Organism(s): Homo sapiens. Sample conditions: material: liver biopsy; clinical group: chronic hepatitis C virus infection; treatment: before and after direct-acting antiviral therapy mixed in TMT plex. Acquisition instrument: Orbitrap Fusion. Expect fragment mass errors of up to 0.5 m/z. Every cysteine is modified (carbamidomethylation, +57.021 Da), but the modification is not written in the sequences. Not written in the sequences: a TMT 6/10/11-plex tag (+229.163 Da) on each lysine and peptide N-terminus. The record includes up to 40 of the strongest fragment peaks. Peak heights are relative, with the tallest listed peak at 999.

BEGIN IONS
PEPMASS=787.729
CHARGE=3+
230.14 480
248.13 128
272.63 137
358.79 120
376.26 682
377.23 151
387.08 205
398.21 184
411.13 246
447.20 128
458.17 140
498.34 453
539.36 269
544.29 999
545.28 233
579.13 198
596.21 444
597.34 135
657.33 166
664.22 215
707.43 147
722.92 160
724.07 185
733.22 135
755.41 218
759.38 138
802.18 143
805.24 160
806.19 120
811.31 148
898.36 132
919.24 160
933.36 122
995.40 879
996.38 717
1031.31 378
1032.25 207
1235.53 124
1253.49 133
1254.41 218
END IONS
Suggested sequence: VS[Phospho]PASSVDSNIPSSQGYK - good
Mods: phosphorylation on S2
Molecular formula: C93[13C]8H164N23[15N]2O37P
Calculated mass: 2360.1667 Da
Intensity explained: 43%
Bond coverage: 9 of 17
Source protein: AF4/FMR2 family member 4 (AFF4, Q9UHB7)
Position in protein: 486-503
Precursor neutral mass: 2360.165 Da
Fragment annotation: 376.26 = y(1); 377.23 = y(1) M+1; 398.21 = b(2)-H3PO4; 498.34 = y(7) 2+; 539.36 = y(2); 579.13 = y(3)-NH3; 596.21 = y(3); 597.34 = y(3) M+1; 664.22 = b(4); 733.22 = b(5)-H2O; 811.31 = y(5); 898.36 = y(6); 919.24 = b(7)-H2O; 933.36 = y(16) 2+; 995.40 = y(7); 1253.49 = b(10)